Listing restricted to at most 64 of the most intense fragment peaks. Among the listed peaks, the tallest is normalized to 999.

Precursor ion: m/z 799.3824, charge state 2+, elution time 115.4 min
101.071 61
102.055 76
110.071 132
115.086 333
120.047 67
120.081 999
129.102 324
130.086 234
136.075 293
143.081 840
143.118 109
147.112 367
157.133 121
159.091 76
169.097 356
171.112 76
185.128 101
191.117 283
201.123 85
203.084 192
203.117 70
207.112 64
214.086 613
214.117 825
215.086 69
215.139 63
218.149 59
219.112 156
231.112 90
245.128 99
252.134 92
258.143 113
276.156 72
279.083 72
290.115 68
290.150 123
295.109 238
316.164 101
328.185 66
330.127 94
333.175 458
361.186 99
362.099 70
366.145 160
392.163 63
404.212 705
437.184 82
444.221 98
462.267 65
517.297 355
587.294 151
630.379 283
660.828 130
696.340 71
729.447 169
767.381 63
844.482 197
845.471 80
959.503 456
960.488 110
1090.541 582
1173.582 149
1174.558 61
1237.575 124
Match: AAAFM[Oxidation]MDDVLLAGEK (0.98)
Modifications: oxidation on M5
Theoretical neutral mass: 1596.7528 Da
Error: -1.6 ppm
Share of listed intensity explained: 73%
Cleavages seen: 13 of 14
Observed mass: 1596.750 Da
Fragment matches:
120.081  Imm-F
143.081  b2
214.117  b3
404.212  y4
1090.541  y10
333.175  y3
959.503  y9
147.112  y1
517.297  y5
115.086  a2
129.102  y1-H2O
191.117  AF-CO internal
630.379  y6
295.109  FM[Oxidation] internal
130.086  y1-NH3
844.482  y8
729.447  y7
366.145  AFM[Oxidation] internal
219.112  AF internal
1173.582  y11-CH4SO
1237.575  y11
290.150  AAF internal
157.133  LA-CO internal
258.143  y2-H2O
185.128  LA internal
361.186  b4
444.221  b5-CH4SO
330.127  DDV internal
437.184  AAFM[Oxidation] internal
102.055  Imm-E
279.083  M[Oxidation]M internal
276.156  y2
362.099  MDD internal
328.185  DVL internal
767.381  parent-CH4SO^2+

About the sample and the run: Digestion was done with trypsin. How were the spectra acquired? On Q Exactive, using HCD.